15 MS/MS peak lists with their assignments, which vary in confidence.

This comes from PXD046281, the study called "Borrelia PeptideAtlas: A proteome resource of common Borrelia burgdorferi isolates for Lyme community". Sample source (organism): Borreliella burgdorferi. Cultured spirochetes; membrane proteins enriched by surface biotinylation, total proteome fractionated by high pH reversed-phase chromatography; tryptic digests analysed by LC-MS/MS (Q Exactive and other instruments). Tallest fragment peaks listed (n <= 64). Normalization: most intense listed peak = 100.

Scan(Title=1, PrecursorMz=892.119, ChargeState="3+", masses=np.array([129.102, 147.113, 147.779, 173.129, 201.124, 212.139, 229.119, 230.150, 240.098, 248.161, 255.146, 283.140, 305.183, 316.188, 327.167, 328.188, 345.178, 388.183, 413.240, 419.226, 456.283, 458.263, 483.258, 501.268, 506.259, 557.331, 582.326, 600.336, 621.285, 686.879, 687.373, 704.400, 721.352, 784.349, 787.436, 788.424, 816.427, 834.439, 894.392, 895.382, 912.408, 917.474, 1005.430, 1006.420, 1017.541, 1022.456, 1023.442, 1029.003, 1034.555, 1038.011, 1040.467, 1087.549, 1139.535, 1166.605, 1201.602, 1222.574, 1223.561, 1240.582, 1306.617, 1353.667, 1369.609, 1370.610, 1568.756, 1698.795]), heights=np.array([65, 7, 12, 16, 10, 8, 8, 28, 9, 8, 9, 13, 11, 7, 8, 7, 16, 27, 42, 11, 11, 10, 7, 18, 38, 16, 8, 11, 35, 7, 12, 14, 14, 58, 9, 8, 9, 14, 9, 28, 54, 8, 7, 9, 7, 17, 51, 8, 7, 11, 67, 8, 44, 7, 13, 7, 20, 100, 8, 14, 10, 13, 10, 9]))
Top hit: TKDLVFTK[+42.0106]EN[+0.9840]TITVQQYDSNGTK via the M+1 peak (almost certain)
Monoisotopic mass: 2672.3181 Da
Stretches of unproven order: T1-K2, T7-K8, E9-T11
Fragment ions: 1240.582 = y11 | 1040.467 = y9 | 129.102 = y1-H2O | 784.349 = y7 | 912.408 = y8 | 1023.442 = y9-NH3 | 1139.535 = y10 | 506.259 = y5 | 621.285 = y6 | 895.382 = y8-NH3 | 230.150 = b2 | 1223.561 = y11-NH3 | 1022.456 = y9-H2O | 173.129 = int(TV-CO) | 557.331 = b5 | 345.178 = b3 | 704.400 = b6 | 1353.667 = y12 | 1201.602 = b10-H2O | 687.373 = b6-NH3 | 305.183 = y3 | 419.226 = y4 | 456.283 = int(KDLV) | 458.263 = b4 | 201.124 = int(TV) | 894.392 = y8-H2O | 1698.795 = y15 | 787.436 = b7-H2O | 212.139 = b2-H2O | 229.119 = int(DL) | 248.161 = y2 | 788.424 = b7-NH3 | 327.167 = b3-H2O | 328.188 = int(DLV) | 147.113 = y1 | 316.188 = int(TIT)

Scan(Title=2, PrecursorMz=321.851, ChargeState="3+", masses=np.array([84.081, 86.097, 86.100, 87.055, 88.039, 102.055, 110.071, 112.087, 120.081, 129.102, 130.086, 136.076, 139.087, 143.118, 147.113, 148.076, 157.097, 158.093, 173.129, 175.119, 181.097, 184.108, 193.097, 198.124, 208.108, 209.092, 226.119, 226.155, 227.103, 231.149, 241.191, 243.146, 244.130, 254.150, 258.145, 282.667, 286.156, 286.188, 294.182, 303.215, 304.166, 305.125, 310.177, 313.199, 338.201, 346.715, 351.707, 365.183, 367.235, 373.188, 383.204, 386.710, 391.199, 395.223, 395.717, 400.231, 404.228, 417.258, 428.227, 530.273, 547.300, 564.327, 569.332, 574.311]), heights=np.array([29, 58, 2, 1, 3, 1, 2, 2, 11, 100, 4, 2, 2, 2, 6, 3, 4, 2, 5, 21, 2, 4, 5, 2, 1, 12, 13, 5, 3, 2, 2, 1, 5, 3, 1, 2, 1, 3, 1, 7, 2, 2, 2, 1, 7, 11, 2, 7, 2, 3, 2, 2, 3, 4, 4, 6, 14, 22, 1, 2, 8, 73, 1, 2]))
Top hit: [+42.0106]-IDKFNKR via the M+1 peak (highly likely)
Monoisotopic mass: 961.5345 Da
Stretches of unproven order: none
Fragment ions: 564.327 = y4 | 86.097 = imm L/I | 84.081 = imm K-NH3 | 417.258 = y3 | 175.119 = y1 | 404.228 = y6++ | 346.715 = y5++ | 120.081 = imm F | 547.300 = y4-NH3 | 338.201 = y5-NH3++ | 303.215 = y2 | 400.231 = y3-NH3 | 244.130 = int(DK) | 395.223 = y6-H2O++ | 395.717 = y6-NH3++ | 286.188 = y2-NH3 | 88.039 = imm D | 391.199 = int(DKF) | 282.667 = y4++ | 112.087 = imm R-NH3 | 158.093 = y1-NH3 | 243.146 = int(NK) | 87.055 = imm N

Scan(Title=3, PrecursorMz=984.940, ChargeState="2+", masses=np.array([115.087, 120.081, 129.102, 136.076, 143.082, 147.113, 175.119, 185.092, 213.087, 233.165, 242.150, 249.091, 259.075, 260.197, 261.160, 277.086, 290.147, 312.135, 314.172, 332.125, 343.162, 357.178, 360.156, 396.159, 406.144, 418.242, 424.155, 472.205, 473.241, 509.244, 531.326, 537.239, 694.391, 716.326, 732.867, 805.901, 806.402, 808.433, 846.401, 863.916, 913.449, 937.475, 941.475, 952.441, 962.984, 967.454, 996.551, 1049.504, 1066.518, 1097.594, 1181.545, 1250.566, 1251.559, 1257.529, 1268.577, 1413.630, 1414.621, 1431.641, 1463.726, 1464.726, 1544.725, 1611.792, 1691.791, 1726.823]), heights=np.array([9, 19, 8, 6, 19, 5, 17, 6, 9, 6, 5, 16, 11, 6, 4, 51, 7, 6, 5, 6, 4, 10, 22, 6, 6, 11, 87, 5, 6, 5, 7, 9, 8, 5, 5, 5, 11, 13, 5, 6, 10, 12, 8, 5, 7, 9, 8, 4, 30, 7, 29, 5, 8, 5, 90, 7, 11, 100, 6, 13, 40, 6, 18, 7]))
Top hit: M[+15.9949]EFLYSDEENYLKDR via the M+1 peak (almost certain)
Monoisotopic mass: 1966.8619 Da
Stretches of unproven order: M1-E2
Fragment ions: 1431.641 = y11 | 1268.577 = y10 | 424.155 = b3 | 277.086 = b2 | 1544.725 = y12 | 1066.518 = y8 | 1181.545 = y9 | 360.156 = b3-CH4SO | 120.081 = imm F | 1691.791 = y13 | 175.119 = y1 | 249.091 = a2 | 808.433 = y6 | 937.475 = y7 | 1414.621 = y11-NH3 | 418.242 = y3 | 259.075 = b2-H2O | 537.239 = b4 | 213.087 = b2-CH4SO | 1251.559 = y10-NH3 | 694.391 = y5 | 531.326 = y4 | 1413.630 = y11-H2O | 290.147 = y2 | 136.076 = imm Y | 406.144 = b3-H2O | 473.241 = b4-CH4SO | 396.159 = a3 | 233.165 = int(FL-CO) | 509.244 = a4 | 1250.566 = y10-H2O | 952.441 = precursor-CH4SO++ | 716.326 = y11++ | 846.401 = y13++ | 261.160 = int(FL)

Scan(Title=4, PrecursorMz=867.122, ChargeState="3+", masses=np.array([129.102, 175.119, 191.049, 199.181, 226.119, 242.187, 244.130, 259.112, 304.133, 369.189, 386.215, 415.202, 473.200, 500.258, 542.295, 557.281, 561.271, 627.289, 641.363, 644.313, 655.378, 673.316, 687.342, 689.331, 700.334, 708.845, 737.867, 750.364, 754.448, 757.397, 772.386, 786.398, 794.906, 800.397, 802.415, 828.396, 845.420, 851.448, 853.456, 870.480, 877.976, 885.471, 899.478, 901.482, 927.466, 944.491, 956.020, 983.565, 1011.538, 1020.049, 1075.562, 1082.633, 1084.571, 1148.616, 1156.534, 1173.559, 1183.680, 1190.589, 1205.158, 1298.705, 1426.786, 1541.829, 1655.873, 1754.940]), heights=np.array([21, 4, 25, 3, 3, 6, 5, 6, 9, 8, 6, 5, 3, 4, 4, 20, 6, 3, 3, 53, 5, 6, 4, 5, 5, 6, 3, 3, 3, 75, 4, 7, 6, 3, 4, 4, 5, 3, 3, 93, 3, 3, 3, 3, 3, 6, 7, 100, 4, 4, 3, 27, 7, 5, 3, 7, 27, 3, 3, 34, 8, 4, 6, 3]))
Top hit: [+42.0106]-M[+15.9949]LKEQ[+0.9840]GVVNDKDTVIIISGNPNR (more likely than not); [+42.0106]-M[+15.9949]LKEQGVVNDKDTVIIISGNPNR via the M+1 peak (less likely)
Fragment ions for the leading candidate: 983.565 = y9 | 870.480 = y8 | 757.397 = y7 | 644.313 = y6 | 1298.705 = y12 | 1082.633 = y10 | 1183.680 = y11 | 557.281 = y5 | 369.189 = y3-NH3 | 956.020 = y18++ | 386.215 = y3 | 242.187 = int(LK) | 1655.873 = y15 | 708.845 = b12++ | 244.130 = int(DK) | 1541.829 = y14 | 500.258 = y4 | 175.119 = y1 | 1011.538 = y19-H2O++ | 473.200 = int(NDKD) | 853.456 = y8-NH3 | 627.289 = y6-NH3 | 750.364 = b13-H2O++ | 1754.940 = y16 | 877.976 = y16++

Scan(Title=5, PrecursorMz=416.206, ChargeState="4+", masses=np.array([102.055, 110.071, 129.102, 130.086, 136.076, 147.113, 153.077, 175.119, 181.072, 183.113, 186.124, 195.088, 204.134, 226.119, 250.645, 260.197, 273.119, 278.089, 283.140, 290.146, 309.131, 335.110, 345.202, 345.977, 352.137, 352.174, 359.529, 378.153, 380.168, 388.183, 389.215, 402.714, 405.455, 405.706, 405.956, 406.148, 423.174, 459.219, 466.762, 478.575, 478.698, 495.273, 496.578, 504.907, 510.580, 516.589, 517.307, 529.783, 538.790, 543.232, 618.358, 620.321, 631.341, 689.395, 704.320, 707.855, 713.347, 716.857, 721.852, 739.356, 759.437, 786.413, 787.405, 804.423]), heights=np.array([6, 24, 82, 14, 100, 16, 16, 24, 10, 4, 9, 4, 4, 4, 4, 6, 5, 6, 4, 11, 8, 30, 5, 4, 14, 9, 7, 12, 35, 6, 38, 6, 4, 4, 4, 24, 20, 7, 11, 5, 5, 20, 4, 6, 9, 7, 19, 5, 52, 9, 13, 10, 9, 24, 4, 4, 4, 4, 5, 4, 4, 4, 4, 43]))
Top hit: [+42.0106]-HGGGAYSGKDATKVDR via the M+1 peak (almost certain)
Monoisotopic mass: 1659.7965 Da
Stretches of unproven order: H1-A5
Fragment ions: 136.076 = imm Y | 538.790 = y10++ | 804.423 = y7 | 389.215 = y3 | 175.119 = y1 | 689.395 = y6 | 110.071 = imm H | 495.273 = y9++ | 517.307 = y4 | 618.358 = y5 | 290.146 = y2 | 466.762 = y8++ | 620.321 = y11++ | 186.124 = int(GK) | 359.529 = y10+++ | 388.183 = int(SGKD) | 402.714 = y7++ | 529.783 = y10-H2O++ | 345.202 = y6++ | 273.119 = y2-NH3 | 786.413 = y7-H2O | 250.645 = y4-NH3++ | 787.405 = y7-H2O iso1

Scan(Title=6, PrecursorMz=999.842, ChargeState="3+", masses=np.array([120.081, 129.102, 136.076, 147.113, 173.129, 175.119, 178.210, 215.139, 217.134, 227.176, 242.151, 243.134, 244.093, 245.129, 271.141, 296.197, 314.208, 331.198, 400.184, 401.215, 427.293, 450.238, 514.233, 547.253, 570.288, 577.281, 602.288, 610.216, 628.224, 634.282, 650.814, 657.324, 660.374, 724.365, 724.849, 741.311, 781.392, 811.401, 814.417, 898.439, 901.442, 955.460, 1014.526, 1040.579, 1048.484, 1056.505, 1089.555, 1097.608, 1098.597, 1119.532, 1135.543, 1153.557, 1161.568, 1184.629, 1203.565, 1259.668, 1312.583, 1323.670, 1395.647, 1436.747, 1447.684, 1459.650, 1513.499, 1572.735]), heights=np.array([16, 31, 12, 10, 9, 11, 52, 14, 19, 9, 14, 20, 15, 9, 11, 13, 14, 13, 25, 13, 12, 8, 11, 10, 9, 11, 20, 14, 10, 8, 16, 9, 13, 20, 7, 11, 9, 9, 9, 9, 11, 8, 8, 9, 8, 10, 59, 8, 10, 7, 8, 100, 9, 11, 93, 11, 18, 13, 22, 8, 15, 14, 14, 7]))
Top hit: [+42.0106]-IN[+0.9840]EFSPTKENPFILGLPTGSSPIGM[+15.9949]YK via the M+1 peak (almost certain)
Monoisotopic mass: 2995.4889 Da
Stretches of unproven order: I1-E3, P6-N10, G15-L16, P22-I23, G24-Y26
Fragment ions: 1153.557 = y11 | 1203.565 = b10 | 1089.555 = y11-CH4SO | 129.102 = y1-H2O | 400.184 = b3 | 243.134 = a2 | 724.365 = y6 | 602.288 = b10++ | 217.134 = int(PF-CO) | 650.814 = b11++ | 120.081 = imm F | 1447.684 = b12 | 244.093 = int(EN) | 1323.670 = y13 | 660.374 = y6-CH4SO | 136.076 = imm Y | 514.233 = y4 | 1259.668 = y13-CH4SO | 577.281 = y11++ | 1056.505 = y10 | 547.253 = b4 | 147.113 = y1 | 227.176 = int(IL) | 898.439 = y8 | 570.288 = int(PTKEN) | 245.129 = int(PF) | 811.401 = y7 | 1436.747 = y14 | 955.460 = y9 | 634.282 = b5 | 450.238 = y4-CH4SO | 1135.543 = y11-H2O

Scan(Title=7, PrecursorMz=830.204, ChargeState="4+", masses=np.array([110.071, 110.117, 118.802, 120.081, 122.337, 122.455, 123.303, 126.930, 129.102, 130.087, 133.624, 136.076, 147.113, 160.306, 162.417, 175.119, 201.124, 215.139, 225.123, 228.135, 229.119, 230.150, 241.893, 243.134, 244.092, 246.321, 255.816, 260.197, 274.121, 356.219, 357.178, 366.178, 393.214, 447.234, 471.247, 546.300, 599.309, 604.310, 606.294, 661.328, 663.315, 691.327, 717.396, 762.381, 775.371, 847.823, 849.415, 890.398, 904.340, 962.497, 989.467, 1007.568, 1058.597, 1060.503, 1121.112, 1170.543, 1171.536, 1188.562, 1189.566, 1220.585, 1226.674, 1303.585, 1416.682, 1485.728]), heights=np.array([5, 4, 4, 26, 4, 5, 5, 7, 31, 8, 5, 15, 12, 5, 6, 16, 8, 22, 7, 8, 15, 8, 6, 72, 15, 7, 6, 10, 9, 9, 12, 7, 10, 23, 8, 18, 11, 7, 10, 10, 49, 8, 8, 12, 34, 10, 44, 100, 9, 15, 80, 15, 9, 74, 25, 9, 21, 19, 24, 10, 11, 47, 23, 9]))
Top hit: no peptide assigned

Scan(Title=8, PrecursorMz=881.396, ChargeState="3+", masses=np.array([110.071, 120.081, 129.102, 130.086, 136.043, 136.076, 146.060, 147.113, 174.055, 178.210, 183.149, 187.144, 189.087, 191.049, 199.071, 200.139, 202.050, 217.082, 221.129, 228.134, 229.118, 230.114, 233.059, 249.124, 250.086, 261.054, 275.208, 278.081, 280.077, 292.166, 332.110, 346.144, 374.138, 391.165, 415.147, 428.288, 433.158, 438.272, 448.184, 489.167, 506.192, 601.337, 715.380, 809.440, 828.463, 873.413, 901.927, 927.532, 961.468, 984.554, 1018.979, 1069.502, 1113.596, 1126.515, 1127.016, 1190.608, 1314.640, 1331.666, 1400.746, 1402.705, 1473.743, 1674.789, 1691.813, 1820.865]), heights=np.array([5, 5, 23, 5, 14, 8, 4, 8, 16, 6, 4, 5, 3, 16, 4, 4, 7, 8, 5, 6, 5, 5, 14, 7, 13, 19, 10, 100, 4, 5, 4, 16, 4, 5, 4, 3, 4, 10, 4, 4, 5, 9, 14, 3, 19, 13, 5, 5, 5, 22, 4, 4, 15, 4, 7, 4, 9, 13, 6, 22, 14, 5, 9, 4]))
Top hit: unassigned

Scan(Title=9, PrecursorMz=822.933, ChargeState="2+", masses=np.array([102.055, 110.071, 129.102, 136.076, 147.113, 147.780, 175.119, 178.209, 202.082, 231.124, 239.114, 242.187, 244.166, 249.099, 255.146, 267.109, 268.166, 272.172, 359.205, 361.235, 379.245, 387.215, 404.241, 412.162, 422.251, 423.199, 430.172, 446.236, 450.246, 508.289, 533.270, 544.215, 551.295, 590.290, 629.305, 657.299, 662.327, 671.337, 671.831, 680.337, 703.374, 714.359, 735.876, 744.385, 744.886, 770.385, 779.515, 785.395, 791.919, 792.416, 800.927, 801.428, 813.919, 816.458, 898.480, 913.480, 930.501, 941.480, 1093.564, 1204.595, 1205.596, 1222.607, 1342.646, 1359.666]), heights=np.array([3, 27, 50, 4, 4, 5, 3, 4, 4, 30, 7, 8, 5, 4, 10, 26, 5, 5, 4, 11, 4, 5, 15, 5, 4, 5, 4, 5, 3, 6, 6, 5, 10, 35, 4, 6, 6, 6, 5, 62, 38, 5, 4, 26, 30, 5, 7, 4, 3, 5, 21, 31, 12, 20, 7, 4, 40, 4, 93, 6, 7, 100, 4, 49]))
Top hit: [+42.0106]-IKHEYNILGSSSPR via the M+2 peak (almost certain)
Monoisotopic mass: 1641.8475 Da
Stretches of unproven order: none
Fragment ions: 1222.607 = y11 | 1093.564 = y10 | 680.337 = y12++ | 1359.666 = y12 | 930.501 = y9 | 703.374 = y7 | 590.290 = y6 | 744.886 = y13++ iso1 | 110.071 = imm H | 267.109 = int(HE) | 744.385 = y13++ | 816.458 = y8 | 255.146 = y2-NH3 | 239.114 = int(HE-CO) | 1205.596 = y11-H2O iso1 | 671.337 = y12-H2O++ | 1204.595 = y11-H2O | 533.270 = y5 | 412.162 = int(HEY-H2O) | 272.172 = y2 | 446.236 = y4 | 671.831 = y12-H2O++ iso1 | 544.215 = int(HEYN) | 735.876 = y13-NH3++ | 136.076 = imm Y | 249.099 = int(HE-H2O) | 1342.646 = y12-NH3 | 913.480 = y9-NH3 | 430.172 = int(HEY) | 359.205 = y3 | 175.119 = y1 | 102.055 = imm E

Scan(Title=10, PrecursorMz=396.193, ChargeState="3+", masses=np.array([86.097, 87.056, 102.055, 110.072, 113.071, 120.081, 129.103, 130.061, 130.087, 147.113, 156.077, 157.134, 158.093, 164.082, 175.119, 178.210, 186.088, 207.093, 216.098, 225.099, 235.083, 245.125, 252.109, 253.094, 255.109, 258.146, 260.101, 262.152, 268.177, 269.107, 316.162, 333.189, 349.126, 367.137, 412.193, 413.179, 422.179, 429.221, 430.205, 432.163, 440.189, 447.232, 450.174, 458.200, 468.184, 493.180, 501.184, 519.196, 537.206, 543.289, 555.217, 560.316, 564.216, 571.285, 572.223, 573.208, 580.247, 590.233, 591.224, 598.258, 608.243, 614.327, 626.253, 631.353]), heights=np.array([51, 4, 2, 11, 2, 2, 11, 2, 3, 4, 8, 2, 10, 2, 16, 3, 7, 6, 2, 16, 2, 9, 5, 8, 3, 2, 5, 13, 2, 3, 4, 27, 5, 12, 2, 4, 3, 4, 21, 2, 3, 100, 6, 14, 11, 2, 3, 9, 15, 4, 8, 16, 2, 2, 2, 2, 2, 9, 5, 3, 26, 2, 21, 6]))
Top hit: no peptide assigned

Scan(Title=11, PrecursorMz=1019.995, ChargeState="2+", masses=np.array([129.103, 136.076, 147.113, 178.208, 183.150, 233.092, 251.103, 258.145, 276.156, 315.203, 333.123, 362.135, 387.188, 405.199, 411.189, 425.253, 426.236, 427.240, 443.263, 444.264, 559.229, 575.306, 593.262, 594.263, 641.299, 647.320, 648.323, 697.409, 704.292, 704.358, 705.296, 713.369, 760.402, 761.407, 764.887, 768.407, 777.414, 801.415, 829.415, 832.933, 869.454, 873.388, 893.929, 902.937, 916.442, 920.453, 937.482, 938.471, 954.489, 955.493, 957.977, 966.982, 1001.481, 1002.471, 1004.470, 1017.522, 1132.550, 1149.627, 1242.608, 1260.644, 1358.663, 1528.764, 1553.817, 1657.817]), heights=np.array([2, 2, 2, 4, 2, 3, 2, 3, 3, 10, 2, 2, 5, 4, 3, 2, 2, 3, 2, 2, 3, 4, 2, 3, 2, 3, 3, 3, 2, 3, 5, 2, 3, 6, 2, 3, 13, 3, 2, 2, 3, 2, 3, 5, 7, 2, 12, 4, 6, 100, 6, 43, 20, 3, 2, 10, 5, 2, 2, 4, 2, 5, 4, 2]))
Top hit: unidentified

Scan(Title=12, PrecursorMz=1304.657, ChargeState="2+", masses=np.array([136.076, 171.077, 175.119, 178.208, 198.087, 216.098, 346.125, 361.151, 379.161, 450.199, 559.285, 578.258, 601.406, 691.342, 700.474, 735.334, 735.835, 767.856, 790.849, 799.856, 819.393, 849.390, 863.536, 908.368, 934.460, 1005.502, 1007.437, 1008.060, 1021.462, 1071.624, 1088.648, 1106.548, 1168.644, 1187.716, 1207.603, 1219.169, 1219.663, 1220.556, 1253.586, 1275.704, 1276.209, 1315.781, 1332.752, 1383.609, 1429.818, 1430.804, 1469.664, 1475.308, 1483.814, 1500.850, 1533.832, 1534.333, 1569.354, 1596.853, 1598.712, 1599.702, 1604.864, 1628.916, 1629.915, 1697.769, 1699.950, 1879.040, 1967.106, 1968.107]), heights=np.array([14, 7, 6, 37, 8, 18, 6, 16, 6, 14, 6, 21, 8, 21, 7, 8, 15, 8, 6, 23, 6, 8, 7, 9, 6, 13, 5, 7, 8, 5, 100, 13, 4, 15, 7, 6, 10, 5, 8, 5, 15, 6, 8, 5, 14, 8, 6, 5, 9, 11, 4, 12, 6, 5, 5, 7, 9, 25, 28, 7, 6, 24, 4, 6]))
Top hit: [+42.0106]-TQ[+0.9840]SAM[+15.9949]AM[+15.9949]IAQANQVPQYVLSLLR (more likely than not); [+42.0106]-TQSAM[+15.9949]AM[+15.9949]IAQANQVPQYVLSLLR via the M+1 peak (less likely); [+42.0106]-TQSAM[+15.9949]AM[+15.9949]IAQ[+0.9840]ANQVPQYVLSLLR (less likely)
Fragment ions for the leading candidate: 1088.648 = y9 | 1629.915 = y14 iso1 | 1628.916 = y14 | 1187.716 = y10 | 136.076 = imm Y | 1429.818 = y12 | 1500.850 = y13 | 601.406 = y5 | 1430.804 = y12 iso1 | 700.474 = y6 | 863.536 = y7 | 1315.781 = y11 | 1699.950 = y15 | 1968.107 = y18-CH4SO iso1 | 175.119 = y1 | 1071.624 = y9-NH3 | 1967.106 = y18-CH4SO

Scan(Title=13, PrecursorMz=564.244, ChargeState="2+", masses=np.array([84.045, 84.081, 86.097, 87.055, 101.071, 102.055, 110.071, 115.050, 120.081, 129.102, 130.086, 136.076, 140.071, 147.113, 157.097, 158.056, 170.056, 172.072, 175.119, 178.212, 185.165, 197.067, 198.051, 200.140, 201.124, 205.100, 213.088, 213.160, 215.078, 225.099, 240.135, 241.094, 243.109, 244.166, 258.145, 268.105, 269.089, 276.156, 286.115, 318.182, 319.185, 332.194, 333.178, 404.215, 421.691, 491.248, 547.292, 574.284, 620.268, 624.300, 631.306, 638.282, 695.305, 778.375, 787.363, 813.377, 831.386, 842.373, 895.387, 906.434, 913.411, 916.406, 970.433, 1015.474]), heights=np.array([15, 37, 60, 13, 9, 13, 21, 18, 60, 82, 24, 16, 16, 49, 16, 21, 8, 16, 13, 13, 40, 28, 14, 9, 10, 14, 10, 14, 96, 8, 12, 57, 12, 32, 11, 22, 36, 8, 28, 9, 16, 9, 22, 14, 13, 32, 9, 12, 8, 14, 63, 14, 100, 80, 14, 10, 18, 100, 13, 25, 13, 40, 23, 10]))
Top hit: [+42.0106]-N[+0.9840]GAFGM[+15.9949]SAGEK (more likely than not); [+42.0106]-NGAFGM[+15.9949]SAGEK via the M+1 peak (less likely)
Fragment ions for the leading candidate: 842.373 = y8 | 695.305 = y7 | 129.102 = y1-H2O | 778.375 = y8-CH4SO | 631.306 = y7-CH4SO | 120.081 = imm F | 147.113 = y1 | 84.081 = imm K-NH3 | 491.248 = y5 | 906.434 = y10-CH4SO | 130.086 = y1-NH3 | 970.433 = y10 | 333.178 = y3 | 84.045 = imm E-H2O | 404.215 = y4 | 638.282 = y6 | 102.055 = imm E | 913.411 = y9 | 421.691 = y8++ | 574.284 = y6-CH4SO | 258.145 = y2-H2O | 620.268 = y6-H2O | 276.156 = y2

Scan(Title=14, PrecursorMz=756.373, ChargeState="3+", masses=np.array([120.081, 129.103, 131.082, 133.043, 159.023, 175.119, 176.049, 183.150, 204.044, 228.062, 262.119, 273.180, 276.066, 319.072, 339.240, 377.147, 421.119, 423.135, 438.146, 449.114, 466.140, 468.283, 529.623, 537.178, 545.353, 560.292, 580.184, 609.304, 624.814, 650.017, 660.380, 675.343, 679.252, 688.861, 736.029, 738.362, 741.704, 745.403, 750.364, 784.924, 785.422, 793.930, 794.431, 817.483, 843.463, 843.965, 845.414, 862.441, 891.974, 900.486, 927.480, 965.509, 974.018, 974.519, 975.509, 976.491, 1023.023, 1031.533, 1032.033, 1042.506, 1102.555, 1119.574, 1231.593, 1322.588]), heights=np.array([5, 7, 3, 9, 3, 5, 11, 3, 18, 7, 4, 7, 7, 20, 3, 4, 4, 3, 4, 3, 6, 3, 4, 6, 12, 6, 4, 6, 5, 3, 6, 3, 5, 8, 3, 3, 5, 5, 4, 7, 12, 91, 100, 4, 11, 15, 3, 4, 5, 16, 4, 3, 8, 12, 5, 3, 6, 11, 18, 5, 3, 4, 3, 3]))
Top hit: [+42.0106]-C[+57.0215]DFNVPLKEGSISDDTRIR via the M+3 peak (highly likely)
Monoisotopic mass: 2263.0903 Da
Stretches of unproven order: G10-I12, S13-D14, T16-I18
Fragment ions: 794.431 = y14++ iso1 | 793.930 = y14++ | 1032.033 = y18++ iso1 | 900.486 = y16++ | 843.965 = y15++ iso1 | 785.422 = y14-NH3++ | 974.519 = y17++ iso1 | 545.353 = y4 | 843.463 = y15++ | 1031.533 = y18++ | 133.043 = imm C(cam) | 688.861 = y12++ | 974.018 = y17++ | 273.180 = y4++ | 784.924 = y14-H2O++ | 660.380 = y5 | 1023.023 = y18-NH3++ | 560.292 = y10++ | 120.081 = imm F | 891.974 = y16-NH3++ | 175.119 = y1 | 745.403 = y13++ | 624.814 = y11++ | 262.119 = int(FN) | 377.147 = int(DFN) | 862.441 = y7 | 1119.574 = y10 | 965.509 = y17-NH3++ | 1231.593 = y11-NH3 | 1102.555 = y10-NH3 | 845.414 = y7-NH3 | 468.283 = int(PLKE) | 339.240 = int(PLK)

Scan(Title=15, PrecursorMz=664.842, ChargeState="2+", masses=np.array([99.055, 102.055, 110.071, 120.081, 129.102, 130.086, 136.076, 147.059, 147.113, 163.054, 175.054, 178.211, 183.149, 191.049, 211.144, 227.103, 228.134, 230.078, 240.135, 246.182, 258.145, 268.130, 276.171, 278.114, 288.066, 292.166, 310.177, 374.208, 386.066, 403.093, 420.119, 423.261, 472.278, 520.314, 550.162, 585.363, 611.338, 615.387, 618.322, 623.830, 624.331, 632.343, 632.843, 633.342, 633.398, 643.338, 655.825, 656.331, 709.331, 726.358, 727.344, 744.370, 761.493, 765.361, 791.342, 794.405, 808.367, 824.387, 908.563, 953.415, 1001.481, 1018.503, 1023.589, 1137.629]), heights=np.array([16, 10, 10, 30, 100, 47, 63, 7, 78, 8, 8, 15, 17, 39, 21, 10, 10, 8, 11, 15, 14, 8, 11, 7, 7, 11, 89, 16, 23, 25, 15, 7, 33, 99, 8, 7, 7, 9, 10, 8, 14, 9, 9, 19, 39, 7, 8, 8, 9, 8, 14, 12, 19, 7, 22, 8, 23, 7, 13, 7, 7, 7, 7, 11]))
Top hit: [+42.0106]-M[+15.9949]N[+0.9840]DFKLPIYK via the M+1 peak (more likely than not); [+42.0106]-M[+15.9949]NDFKLPIYK via the M+2 peak (less likely)
Fragment ions for the leading candidate: 129.102 = y1-H2O | 520.314 = y4 | 310.177 = y2 | 147.113 = y1 | 136.076 = imm Y | 130.086 = y1-NH3 | 633.398 = y5 | 120.081 = imm F | 211.144 = int(LP) | 761.493 = y6 | 183.149 = int(LP-CO) | 374.208 = int(PIY) | 908.563 = y7 | 276.171 = int(FK) | 292.166 = y2-H2O | 632.843 = precursor-CH4SO++ iso1 | 632.343 = precursor-CH4SO++ | 656.331 = precursor-NH3++ iso1 | 655.825 = precursor-NH3++ | 1018.503 = b8 | 1023.589 = y8 | 423.261 = y3